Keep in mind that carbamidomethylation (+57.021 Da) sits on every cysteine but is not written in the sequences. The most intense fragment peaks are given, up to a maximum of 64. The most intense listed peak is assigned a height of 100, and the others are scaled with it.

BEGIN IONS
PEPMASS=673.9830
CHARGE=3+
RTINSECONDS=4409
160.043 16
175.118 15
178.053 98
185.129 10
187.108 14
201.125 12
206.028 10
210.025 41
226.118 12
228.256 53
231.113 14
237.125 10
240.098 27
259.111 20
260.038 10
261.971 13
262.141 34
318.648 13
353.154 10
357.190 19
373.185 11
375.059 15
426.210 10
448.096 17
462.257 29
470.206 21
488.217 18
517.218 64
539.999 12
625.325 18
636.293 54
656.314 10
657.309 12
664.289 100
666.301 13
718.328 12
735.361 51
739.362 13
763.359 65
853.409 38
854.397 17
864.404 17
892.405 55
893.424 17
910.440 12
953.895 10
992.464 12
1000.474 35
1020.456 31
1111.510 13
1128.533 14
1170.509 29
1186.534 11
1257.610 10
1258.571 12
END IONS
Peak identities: 262.141 is y2 | 462.257 is y4 | 625.325 is y5 | 739.362 is y6 | 853.409 is y7 | 1000.474 is y8 | 1128.533 is y9 | 357.190 is b3 | 517.218 is b4 | 259.111 is b4²⁺ | 664.289 is b5 | 763.359 is b6 | 892.405 is b7 | 1020.456 is b8 | 1111.510 is y9-NH3 | 636.293 is a5 | 735.361 is a6 | 864.404 is a7 | 992.464 is a8 | 201.125 is internal SI
Candidate peptides:
#1 RAECFVEQFNNYSIDK (99%)
Mods: only the fixed ones
Formula: C88H130N24O29S
Error: +5.7 ppm
Share of listed intensity explained: 52%
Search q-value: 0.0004
Neutral mass: 2018.927 Da
Residues the ladder does not order: R1-E3, S13-I14, D15-K16

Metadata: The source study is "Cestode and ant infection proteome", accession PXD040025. Sample: Temnothorax nylanderi. Proteins were digested with trypsin. Instrument used: Q Exactive HF. Fragmentation used: HCD.